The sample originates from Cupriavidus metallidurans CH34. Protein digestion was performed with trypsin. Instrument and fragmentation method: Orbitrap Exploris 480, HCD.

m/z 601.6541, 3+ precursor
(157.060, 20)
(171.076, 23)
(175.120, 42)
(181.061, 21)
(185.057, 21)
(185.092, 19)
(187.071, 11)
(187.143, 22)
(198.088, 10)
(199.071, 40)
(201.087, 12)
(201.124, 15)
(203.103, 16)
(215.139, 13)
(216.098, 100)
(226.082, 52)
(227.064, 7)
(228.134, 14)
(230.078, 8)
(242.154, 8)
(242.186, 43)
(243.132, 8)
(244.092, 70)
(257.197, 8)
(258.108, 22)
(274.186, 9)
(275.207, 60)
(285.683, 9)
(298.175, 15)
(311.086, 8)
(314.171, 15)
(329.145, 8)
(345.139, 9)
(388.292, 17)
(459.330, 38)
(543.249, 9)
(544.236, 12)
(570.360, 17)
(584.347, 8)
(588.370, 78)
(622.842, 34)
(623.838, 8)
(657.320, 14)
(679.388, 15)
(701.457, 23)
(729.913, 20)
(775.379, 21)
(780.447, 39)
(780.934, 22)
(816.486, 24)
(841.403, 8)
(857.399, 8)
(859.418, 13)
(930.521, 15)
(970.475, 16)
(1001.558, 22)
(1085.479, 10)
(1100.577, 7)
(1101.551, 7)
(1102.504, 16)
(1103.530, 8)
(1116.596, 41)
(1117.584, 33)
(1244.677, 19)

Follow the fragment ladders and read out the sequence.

Precursor at m/z 601.6541 and 3+, hence neutral mass 1801.940 Da.

y series, read from the C-terminus, starting from water plus a proton (19.018):
y2 275.207: +256.189 = perhaps K + K
y3 388.292: +113.085 = L/I
y4 459.330: +71.038 = A
y5 588.370: +129.040 = E
y6 701.457: +113.087 = L/I
y7 816.486: +115.029 = D
y8 930.521: +114.035 = N
y9 1001.558: +71.037 = A
y10 1116.596: +115.038 = D
y11 1244.677: +128.081 = K
Mass difference, last y ion to MH+: 558.27 = a gap of unknown composition

b ladder from the N-terminus, baseline proton = 1.007:
b2 244.092: +243.085 = possibly D + Q, or E + N, or G + W
b3 345.139: +101.047 = T
b(n) 1102.504: +757.365 = a gap of unknown composition

From b 345.139, y 1244.677 and the neutral mass: 214.14 = possibly L/I + T

Partial sequence: {243.085}T{214.14}KDANDLEAL{256.189}. Each L may be isoleucine.

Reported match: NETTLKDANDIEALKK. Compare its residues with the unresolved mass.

Gap 243.085 -> NE (243.086)
Gap 214.14 -> TL (214.132)
Gap 256.189 -> KK (256.190)
Peptide mass: 1801.942 Da (calculated).

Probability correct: 99%
Fragment annotation: 275.207 y2; 388.292 y3; 459.330 y4; 588.370 y5; 701.457 y6; 816.486 y7; 930.521 y8; 1001.558 y9; 1116.596 y10; 1244.677 y11; 622.842 y11++; 679.388 y12++; 729.913 y13++; 780.447 y14++; 244.092 b2; 345.139 b3; 1102.504 b10; 257.197 y2-H2O; 570.360 y5-H2O; 285.683 y5-H2O++; 226.082 b2-H2O; 227.064 b2-NH3; 1085.479 b10-NH3; 543.249 b10-NH3++; 216.098 a2; 185.092 internal-TT-H2O; 187.071 internal-DA; 187.143 internal-TL-CO; 201.087 internal-EA; 203.103 internal-TT; 215.139 internal-TL; 230.078 internal-ND; 242.186 internal-LK; 243.132 internal-IE; 314.171 internal-IEA